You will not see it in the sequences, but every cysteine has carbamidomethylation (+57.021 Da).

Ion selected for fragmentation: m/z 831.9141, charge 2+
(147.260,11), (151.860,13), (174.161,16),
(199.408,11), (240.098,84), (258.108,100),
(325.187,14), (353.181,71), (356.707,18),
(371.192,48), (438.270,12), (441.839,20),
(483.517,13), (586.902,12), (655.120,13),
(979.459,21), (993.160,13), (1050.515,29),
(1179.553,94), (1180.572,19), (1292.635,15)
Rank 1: EQLIEAEEDQAFLK
Est. probability: 90%
PTMs: none; Monoisotopic mass: 1661.8148 Da; Precursor mass error: -0.7 ppm; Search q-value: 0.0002; Taxon: Caenorhabditis elegans; Order not shown by the fragments: E1-Q2, A6-K14
Annotation: b2 (258.108), y10 (1179.553), b2-H2O (240.098), b3-H2O (353.181), b3 (371.192), y9 (1050.515), y11 (1292.635)

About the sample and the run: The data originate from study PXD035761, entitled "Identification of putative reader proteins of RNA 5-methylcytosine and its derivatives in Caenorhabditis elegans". Source organism: Caenorhabditis elegans. The sample: material: whole worm lysate, RNA bait pulldown; time: gravid adult; medium: NGM plates with E. coli HB101. Enzymatic digestion was performed using trypsin. Data were collected on Q Exactive. Peaks come from MaxQuant's processed lists, in which most multiply charged fragments are given as 1+.